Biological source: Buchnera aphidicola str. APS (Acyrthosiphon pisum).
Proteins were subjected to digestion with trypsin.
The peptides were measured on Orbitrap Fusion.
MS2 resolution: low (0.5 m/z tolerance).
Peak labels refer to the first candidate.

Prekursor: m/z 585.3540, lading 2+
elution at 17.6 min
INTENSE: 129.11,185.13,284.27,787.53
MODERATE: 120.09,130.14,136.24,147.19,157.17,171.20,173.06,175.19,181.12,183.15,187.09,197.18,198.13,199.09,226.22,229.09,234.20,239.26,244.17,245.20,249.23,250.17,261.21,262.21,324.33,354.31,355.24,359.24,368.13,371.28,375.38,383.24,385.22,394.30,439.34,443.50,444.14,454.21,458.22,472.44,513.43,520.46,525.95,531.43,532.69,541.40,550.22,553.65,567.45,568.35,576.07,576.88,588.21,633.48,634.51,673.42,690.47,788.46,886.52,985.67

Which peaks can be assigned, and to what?
157.17 a2 or y1-H2O
175.19 y1
185.13 b2
284.27 b3
383.24 b4
394.30 y8^2+
472.44 y4-NH3
633.48 y6
634.51 y6 13C
673.42 y7-NH3
690.47 y7
787.53 y8
788.46 y8 13C
886.52 y9
985.67 y10

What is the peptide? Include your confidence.
AIVVPGSGSVKR (very strong, 99%)

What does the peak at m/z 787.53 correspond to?
The peak at m/z 787.53 is the ion y8, which here means the last 8 residues (PGSGSVKR), charge 1+.